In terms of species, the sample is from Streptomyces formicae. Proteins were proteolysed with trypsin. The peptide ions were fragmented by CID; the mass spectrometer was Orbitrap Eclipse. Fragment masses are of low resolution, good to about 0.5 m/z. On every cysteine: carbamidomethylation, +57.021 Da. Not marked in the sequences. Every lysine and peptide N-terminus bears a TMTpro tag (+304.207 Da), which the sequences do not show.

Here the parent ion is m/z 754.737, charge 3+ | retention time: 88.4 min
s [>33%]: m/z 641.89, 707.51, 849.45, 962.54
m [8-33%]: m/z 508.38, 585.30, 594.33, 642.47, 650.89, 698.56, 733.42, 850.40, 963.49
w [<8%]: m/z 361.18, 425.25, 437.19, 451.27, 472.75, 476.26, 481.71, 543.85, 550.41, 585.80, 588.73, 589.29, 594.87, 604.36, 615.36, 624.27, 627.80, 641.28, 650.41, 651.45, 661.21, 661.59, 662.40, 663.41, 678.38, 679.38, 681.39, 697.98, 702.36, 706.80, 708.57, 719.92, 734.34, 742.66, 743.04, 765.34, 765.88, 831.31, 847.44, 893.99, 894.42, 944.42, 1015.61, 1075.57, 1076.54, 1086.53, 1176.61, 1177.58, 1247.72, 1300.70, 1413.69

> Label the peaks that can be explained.
y4+ (476.26), y5+ (589.29), y7+ (849.45), y8+ (962.54), y9+ (1075.57), y10+ (1176.61), y11+ (1247.72), y15++ (765.88), b3+ (604.36), b4+ (733.42), b8+ (1015.61), b8++ (508.38), b9+ (1086.53), b9++ (543.85), b10++ (594.33), b12++ (707.51), b10-H2O++ (585.30), b11-H2O++ (641.89), b12-H2O++ (698.56), b11++ or y12-H2O++ (650.89), y7+ isotope (850.40), y8+ isotope (963.49), y9+ isotope (1076.54), y10+ isotope (1177.58)

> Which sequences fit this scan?
EAVEPGGAATLLPYLDGER
Assignment confidence: 0.99

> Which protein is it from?
Xylulose kinase (xylB, A0A291Q227), residues 317 to 335.